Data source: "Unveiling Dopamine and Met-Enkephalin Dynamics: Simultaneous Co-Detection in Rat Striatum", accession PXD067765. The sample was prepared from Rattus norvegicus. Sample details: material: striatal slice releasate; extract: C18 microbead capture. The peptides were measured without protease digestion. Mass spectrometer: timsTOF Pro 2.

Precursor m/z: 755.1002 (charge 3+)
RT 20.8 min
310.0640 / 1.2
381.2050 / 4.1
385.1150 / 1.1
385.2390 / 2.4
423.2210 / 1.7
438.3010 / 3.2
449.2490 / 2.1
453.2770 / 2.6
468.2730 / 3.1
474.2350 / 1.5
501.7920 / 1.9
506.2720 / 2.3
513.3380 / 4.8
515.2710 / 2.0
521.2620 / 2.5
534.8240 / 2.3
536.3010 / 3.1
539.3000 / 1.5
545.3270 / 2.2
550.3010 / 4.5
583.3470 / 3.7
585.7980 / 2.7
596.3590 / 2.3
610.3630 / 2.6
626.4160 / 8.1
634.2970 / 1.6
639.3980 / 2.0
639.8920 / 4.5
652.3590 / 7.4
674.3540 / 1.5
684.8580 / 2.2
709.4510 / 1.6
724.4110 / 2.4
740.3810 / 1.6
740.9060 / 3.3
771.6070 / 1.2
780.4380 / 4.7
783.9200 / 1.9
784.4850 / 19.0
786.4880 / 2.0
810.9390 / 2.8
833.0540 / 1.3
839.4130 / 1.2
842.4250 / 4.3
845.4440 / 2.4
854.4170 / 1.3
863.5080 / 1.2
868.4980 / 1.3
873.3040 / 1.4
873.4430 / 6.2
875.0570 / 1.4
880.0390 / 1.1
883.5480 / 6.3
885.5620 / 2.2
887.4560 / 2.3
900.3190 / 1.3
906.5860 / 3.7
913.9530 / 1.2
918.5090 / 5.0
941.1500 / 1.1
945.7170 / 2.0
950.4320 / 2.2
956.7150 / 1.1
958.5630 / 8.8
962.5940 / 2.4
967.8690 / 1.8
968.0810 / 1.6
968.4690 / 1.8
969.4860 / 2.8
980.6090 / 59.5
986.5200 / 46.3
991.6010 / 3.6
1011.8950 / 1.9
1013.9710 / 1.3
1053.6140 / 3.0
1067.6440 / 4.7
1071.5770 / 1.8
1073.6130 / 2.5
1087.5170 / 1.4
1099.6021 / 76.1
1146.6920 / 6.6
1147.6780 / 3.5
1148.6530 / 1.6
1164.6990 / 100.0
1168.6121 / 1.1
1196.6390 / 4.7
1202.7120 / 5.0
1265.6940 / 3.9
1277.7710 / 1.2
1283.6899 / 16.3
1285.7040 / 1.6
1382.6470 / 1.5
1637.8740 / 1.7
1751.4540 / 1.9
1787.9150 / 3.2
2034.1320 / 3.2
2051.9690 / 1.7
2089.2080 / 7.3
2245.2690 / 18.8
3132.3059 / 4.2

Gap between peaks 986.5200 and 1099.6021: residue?
The gap is 113.0821, which matches leucine or isoleucine (L/I), residue mass 113.0841.

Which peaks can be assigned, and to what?
internal-PSPV at 381.21, y(4) at 385.24, internal-KPLV at 438.30, internal-PVSAL at 468.27, y(5) at 513.34, b(11)++ at 550.30, y(6) at 626.42, y(13)++ at 639.40, b(16)++ at 783.92, y(8) at 784.49, b(17)-NH3++ at 810.94, a(9) at 845.44, b(9) at 873.44, y(9) at 883.55, y(19)-NH3++ at 958.56, y(10)-H2O at 962.59, b(10)-NH3 at 969.49, y(10) at 980.61, b(10) at 986.52, y(11) at 1067.64, b(11) at 1099.60, y(12)-H2O at 1146.69, y(12)-NH3 at 1147.68, y(12) at 1164.70, b(12) at 1196.64, b(13)-H2O at 1265.69, y(13) at 1277.77, b(13) at 1283.69, b(17) at 1637.87, y(20) at 2034.13, b(21) at 2089.21

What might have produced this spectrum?
TGATTGRDLLLPSPVSALKPLVG, 99%

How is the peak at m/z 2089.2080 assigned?
At m/z 2089.2080 the ion is b(21), which denotes the first 21 residues (TGATTGRDLLLPSPVSALKPL), charge 1+.